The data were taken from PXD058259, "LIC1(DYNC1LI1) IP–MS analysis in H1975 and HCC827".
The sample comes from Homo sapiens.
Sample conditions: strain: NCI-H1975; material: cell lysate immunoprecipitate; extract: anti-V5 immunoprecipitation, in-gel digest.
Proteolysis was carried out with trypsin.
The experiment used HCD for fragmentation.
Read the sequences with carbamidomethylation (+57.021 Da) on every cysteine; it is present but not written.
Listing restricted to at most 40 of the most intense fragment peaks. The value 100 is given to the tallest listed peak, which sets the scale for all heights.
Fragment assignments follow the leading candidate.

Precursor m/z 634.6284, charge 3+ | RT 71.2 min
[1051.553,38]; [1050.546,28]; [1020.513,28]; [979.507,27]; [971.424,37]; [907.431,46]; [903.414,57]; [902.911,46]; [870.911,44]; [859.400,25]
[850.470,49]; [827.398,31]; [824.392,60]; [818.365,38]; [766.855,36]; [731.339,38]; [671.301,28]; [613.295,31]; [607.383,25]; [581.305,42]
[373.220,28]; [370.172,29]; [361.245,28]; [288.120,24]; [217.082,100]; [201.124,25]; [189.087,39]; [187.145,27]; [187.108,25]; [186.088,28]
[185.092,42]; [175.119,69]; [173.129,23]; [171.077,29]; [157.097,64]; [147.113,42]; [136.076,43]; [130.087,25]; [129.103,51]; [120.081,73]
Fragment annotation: 175.12 [y1], 581.31 [y4], 824.39 [y6], 971.42 [y7], 731.34 [y11^2], 766.86 [y12^2], 859.40 [y14^2], 902.91 [y15^2], 185.09 [b2], 370.17 [b4], 671.30 [b7], 818.37 [b8], 907.43 [y7-64], 1020.51 [y8-64], 827.40 [y14-64^2], 870.91 [y15-64^2], 157.10 [a2], 613.30 [p-64^3], 186.09 [int. GQ], 120.08 [imm(F)], 136.08 [imm(Y)], 903.41 [y15^2 13C]
Possible sequences:
1. PSGQATEFIM[+15.9949]NEYKDR (0.99)
Modified residues: oxidation on M10
Elemental formula: C81H124N22O29S
Theoretical neutral mass: 1900.8625 Da
Cleavages seen: 10 of 15
Source protein: Cytoplasmic dynein 1 heavy chain 1 (DYNC1H1, Q14204)
Protein positions: 3592-3607
Precursor neutral mass: 1900.863 Da
Cleavage: one end was not made by the enzyme